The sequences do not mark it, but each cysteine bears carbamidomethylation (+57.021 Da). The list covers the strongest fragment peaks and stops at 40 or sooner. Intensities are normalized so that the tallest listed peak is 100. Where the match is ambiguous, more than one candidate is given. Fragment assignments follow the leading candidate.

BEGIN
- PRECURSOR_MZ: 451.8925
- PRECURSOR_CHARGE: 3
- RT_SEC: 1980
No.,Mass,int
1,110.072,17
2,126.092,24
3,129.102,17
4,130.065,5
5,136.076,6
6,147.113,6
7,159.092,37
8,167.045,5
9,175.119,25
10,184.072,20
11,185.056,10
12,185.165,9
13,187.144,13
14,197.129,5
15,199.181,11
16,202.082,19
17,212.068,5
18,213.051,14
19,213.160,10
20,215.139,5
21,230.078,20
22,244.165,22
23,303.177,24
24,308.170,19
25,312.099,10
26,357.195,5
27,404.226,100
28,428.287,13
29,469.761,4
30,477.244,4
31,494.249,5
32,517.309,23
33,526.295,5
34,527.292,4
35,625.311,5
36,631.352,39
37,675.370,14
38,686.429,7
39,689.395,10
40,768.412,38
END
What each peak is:
175.12,y1 +R
303.18,y2 +Q
404.23,y3 +T
517.31,y4 +I
631.35,y5 +N
768.41,y6 +H
187.14,internal-IT-CO
197.13,internal-IT-H2O
215.14,internal-IT
110.07,immonium H
159.09,immonium W
Assignment: (+42.01)-NDWKHNITQR, weak, 55%; or NDWK(+42.01)HNITQR, weak, 45%
These differ only in where the modification sits.

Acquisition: Organism: Homo sapiens. Digest: trypsin. Fragmentation was done with HCD.